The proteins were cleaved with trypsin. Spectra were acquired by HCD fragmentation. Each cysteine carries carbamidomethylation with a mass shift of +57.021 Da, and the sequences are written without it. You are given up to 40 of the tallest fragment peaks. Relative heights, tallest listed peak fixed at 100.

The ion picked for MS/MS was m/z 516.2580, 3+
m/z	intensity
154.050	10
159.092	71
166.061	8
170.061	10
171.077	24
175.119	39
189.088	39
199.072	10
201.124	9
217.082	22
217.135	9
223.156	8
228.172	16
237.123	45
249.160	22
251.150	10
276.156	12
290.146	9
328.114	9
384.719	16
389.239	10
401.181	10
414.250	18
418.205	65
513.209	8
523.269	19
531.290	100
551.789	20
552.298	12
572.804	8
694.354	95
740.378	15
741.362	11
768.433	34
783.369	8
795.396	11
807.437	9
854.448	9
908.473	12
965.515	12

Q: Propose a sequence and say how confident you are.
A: ESWVHINEYIEK - 0.99

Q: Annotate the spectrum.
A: 159.092 -> imm W | 189.088 -> a2 | 199.072 -> b2-18 | 217.082 -> b2 | 276.156 -> y2 | 389.239 -> y3 | 523.269 -> y8^2 | 552.298 -> y4 | 572.804 -> y9^2 | 795.396 -> y6 | 908.473 -> y7

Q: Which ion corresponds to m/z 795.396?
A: It is y6 at m/z 795.396: the last 6 residues (NEYIEK), charge 1+.